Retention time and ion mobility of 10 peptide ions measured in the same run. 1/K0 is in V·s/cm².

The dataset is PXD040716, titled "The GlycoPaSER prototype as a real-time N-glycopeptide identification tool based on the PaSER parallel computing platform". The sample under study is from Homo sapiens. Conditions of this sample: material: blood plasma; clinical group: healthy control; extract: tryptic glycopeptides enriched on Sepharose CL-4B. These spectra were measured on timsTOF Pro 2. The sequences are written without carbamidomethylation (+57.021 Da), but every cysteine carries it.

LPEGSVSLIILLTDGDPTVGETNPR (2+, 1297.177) RT 23.1 min; 1/K0 = 1.238
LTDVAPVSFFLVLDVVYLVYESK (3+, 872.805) RT 28.2 min; 1/K0 = 1.095
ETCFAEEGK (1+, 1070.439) RT 7.1 min; 1/K0 = 1.368
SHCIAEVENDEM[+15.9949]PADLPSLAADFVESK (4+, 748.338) RT 19.2 min; 1/K0 = 0.953
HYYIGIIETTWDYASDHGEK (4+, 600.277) RT 18.2 min; 1/K0 = 0.869
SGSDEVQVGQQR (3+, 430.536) RT 6.3 min; 1/K0 = 0.728
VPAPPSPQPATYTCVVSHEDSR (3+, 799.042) RT 12.5 min; 1/K0 = 0.940
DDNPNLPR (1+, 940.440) RT 7.6 min; 1/K0 = 1.280
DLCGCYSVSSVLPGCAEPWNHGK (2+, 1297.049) RT 16.4 min; 1/K0 = 1.185
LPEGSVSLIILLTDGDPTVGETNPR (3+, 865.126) RT 23.1 min; 1/K0 = 0.981